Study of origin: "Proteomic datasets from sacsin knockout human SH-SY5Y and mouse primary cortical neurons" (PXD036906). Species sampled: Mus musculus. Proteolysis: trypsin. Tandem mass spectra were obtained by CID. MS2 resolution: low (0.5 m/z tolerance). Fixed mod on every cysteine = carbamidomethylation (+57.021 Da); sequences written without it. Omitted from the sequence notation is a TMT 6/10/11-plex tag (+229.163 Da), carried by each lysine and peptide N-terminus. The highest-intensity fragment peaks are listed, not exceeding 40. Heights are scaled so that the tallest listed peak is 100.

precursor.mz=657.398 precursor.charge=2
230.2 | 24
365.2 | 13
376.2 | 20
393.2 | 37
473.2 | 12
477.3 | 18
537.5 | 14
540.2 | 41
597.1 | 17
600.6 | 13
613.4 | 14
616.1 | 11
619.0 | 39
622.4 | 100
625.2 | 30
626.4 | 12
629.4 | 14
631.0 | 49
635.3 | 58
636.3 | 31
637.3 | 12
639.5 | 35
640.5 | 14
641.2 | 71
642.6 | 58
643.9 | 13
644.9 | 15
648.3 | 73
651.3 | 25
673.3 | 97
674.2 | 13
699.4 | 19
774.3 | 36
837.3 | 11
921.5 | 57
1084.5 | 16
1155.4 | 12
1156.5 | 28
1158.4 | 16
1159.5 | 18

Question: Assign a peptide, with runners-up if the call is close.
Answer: YFTPVTK
How sure: 0.98
Other candidates: none in contention

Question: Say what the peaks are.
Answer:
m/z 376.2: y(1)
m/z 477.3: y(2)
m/z 673.3: y(4)
m/z 774.3: y(5)
m/z 921.5: y(6)
m/z 393.2: b(1)
m/z 540.2: b(2)
m/z 641.2: b(3)
m/z 837.3: b(5)
m/z 365.2: a(1)
m/z 613.4: a(3)
m/z 648.3: parent-H2O^2
m/z 674.2: y(4) isotope

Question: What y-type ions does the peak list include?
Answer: y1, y2, y4, y5 and y6.

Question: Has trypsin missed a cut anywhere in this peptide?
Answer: The peptide contains none.

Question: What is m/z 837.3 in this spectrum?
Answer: m/z 837.3 = b(5); the first 5 residues (YFTPV), charge 1+.